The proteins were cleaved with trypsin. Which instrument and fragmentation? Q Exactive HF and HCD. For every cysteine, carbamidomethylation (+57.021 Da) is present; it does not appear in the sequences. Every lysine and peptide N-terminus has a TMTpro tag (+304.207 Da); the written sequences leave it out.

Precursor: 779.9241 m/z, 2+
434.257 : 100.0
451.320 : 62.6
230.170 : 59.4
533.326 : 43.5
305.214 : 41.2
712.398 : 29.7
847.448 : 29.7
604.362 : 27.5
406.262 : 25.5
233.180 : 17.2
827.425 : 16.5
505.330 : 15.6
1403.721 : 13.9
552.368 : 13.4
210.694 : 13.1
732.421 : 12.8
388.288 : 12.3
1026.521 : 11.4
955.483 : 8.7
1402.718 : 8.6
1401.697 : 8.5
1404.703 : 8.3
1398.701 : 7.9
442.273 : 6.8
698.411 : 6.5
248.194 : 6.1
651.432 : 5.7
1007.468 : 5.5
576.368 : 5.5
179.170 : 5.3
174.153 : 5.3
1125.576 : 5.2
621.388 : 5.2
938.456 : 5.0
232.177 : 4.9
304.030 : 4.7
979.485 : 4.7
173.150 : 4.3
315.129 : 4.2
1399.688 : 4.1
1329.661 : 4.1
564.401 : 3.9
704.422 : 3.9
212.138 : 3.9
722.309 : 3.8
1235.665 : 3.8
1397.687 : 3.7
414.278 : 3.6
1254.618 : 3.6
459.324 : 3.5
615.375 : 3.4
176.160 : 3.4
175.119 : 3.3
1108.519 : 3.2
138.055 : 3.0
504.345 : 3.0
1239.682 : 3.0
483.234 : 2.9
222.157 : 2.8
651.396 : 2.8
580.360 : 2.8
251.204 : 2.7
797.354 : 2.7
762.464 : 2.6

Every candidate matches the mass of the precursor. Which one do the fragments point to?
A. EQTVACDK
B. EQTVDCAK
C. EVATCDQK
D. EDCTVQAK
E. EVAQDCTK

Answer: E

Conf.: 99%
Ions assigned: cleaved tag at 305.21, int(AQD) at 315.13, a_1 at 406.26, b_1 at 434.26, y_1 at 451.32, a_2 at 505.33, b_2 at 533.33, y_2 at 552.37, a_3 at 576.37, b_3 at 604.36, a_4 at 704.42, y_3 at 712.40, b_4 at 732.42, y_4 at 827.43, b_5 at 847.45, y_5-NH3 at 938.46, y_5 at 955.48, y_6 at 1026.52, b_7 at 1108.52